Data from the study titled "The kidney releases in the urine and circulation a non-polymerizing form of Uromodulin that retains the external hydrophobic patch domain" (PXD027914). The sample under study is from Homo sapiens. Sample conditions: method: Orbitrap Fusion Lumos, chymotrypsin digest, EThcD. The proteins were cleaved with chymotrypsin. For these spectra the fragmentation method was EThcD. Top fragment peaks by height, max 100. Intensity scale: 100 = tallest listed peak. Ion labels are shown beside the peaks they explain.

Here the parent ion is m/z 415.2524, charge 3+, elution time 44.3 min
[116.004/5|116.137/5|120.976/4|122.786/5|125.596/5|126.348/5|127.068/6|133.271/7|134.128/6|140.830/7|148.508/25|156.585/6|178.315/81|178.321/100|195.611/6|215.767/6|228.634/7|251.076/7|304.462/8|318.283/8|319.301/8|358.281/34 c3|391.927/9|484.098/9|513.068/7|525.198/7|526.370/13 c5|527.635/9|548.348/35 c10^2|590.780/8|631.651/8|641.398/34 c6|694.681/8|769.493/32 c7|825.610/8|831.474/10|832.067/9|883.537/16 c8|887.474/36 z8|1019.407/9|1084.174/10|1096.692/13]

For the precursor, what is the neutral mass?
The calculation (m/z − 1.00728) × 3 returns 1242.735 Da.

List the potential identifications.
1. VLKAPDKNVIF, 99%